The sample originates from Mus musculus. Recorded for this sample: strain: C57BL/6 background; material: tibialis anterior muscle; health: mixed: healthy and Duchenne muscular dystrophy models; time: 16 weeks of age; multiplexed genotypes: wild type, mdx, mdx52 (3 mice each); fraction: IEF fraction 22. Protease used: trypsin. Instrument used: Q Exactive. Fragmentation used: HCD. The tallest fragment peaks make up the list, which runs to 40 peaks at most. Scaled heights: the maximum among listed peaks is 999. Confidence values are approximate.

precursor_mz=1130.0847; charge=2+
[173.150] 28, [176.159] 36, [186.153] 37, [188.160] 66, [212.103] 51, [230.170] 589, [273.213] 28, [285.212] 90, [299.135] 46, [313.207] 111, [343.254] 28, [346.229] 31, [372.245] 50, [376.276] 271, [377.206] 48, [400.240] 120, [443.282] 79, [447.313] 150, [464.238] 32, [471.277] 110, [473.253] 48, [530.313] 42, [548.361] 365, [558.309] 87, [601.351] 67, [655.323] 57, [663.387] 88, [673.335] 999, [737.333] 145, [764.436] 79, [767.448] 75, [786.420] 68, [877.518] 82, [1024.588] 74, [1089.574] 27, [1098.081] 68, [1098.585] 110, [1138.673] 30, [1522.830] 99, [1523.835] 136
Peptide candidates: {"[TMT6plex]-M[Oxidation]SASDPNSSIFLTDTAK[TMT6plex]": "99%"}
PTMs: a TMT 6/10/11-plex tag on the N-terminus, oxidation on M1 and a TMT 6/10/11-plex tag on K17
Molecular formula: C91[13C]8H161N21[15N]2O34S
Calculated mass: 2258.1506 Da
Intensity explained: 78%
Bond coverage: 10 of 16
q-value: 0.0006
From protein: Tryptophan--tRNA ligase, cytoplasmic (Wars1, P32921)
Position in protein: 354-370
Protein's organism: Mus musculus
Explained peaks: [(376.276, "y1+"), (447.313, "y2+"), (548.361, "y3+"), (663.387, "y4+"), (764.436, "y5+"), (877.518, "y6+"), (1024.588, "y7+"), (1522.830, "y12+"), (377.206, "b1+"), (464.238, "b2+"), (737.333, "b5+"), (400.240, "b2-CH4SO+"), (471.277, "b3-CH4SO+"), (558.309, "b4-CH4SO+"), (673.335, "b5-CH4SO+"), (1098.081, "parent-CH4SO++"), (299.135, "PNS internal"), (230.170, "whole tag"), (1098.585, "parent-CH4SO++ M+1"), (1523.835, "y12+ M+1")]